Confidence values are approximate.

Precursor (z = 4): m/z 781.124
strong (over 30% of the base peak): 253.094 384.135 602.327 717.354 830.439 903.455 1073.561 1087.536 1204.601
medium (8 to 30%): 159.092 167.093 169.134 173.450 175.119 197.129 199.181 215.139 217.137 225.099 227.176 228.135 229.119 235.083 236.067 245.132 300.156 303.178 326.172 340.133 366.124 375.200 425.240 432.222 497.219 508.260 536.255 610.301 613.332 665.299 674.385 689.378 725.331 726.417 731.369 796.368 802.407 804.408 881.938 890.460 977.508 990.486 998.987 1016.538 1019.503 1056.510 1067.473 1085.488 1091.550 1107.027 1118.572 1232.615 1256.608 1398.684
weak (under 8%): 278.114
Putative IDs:
  DHMILDALTDAYHNIH(+57.02)MGITAENIAER - 75%
  DHMILDALTDAYH(+57.02)NIHMGITAENIAER - 15%
Protein: Acetyl-CoA C-acetyltransferase (atoB, D5RE94)
Position in protein: 142-168
Observed mass: 3120.467 Da
Identified fragments (top candidate): y1 at 175.12, internal-LT-H2O at 197.13, internal-IL-CO at 199.18, internal-LT at 215.14, internal-MI-CO at 217.14, a2 at 225.10, internal-IL at 227.18, internal-NI at 228.14, internal-LD at 229.12, b2-H2O at 235.08, internal-MI at 245.13, b2 at 253.09, internal-LDA at 300.16, b3-H2O at 366.12, y3 at 375.20, b3 at 384.14, b4 at 497.22, y5 at 602.33, b5 at 610.30, b6 at 725.33, y6 at 731.37, b7 at 796.37, y7 at 802.41, y14-H2O(2+) at 804.41, y15(2+) at 881.94, y8 at 903.46, y17(2+) at 998.99, y9 at 1016.54, y18(2+) at 1056.51, y10 at 1073.56, y19(2+) at 1107.03, y11 at 1204.60, y22(2+) at 1256.61, y12 at 1398.68

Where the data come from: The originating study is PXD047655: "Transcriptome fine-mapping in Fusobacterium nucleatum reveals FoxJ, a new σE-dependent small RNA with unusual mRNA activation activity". Organism(s): Fusobacterium nucleatum subsp. nucleatum ATCC 23726. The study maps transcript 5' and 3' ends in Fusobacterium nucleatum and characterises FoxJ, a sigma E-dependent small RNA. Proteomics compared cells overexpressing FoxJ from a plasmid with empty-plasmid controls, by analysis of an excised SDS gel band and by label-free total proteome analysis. The sample: strain: ATCC 23726; material: cells; genome: NZ_CP028109.1. Digest: trypsin. The instrument in this experiment was Orbitrap Fusion; ions were fragmented by HCD.